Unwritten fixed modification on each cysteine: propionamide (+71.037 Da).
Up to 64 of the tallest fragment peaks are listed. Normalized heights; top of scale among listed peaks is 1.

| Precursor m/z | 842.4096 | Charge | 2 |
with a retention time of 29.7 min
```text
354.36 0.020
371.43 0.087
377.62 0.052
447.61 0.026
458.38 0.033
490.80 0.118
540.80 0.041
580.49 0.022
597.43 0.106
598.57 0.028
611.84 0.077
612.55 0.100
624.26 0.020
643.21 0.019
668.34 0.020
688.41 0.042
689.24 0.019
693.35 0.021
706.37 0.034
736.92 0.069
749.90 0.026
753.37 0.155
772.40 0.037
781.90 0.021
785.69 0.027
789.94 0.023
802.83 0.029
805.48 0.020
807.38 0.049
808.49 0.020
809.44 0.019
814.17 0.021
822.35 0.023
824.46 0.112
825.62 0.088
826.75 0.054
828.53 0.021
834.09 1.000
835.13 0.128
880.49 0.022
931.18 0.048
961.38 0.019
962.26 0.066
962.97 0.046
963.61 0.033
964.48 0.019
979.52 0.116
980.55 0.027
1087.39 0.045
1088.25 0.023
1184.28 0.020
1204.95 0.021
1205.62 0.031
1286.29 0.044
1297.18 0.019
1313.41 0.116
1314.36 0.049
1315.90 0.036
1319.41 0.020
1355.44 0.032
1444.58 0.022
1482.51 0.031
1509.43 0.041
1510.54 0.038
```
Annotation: y3 371.43, y5 597.43, y6 753.37, y8 979.52, y10++ 611.84, y12++ 749.90, b8 931.18, b9 1087.39, b11 1313.41, b13 1509.43, y8-H2O 961.38, y10-NH3 1205.62, y5 13C 598.57, y8 13C 980.55, b9 13C 1088.25, b11 13C 1314.36, b13 13C 1510.54
First choice: NAFENEPERPEPVR (confidence 99%)
Elemental formula: C72H110N22O25
Calculated monoisotopic mass: 1682.8012 Da
Precursor mass error: +2.0 ppm
Share of listed intensity explained: 27%
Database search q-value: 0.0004
Protein match: Zinc ribbon domain-containing protein (CPZ25_006465, A0A4P9C6N6)
Species: Eubacterium maltosivorans
Neutral mass: 1682.805 Da

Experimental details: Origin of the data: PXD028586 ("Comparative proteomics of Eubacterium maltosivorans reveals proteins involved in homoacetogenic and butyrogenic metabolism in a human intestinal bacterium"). The sample analysed here came from Eubacterium maltosivorans. The sample: material: cells; time: late exponential phase. The proteins were cleaved with trypsin. The peptide ions were fragmented by CID; the mass spectrometer was LTQ Orbitrap. The fragment scans are low resolution (about ±0.5 m/z).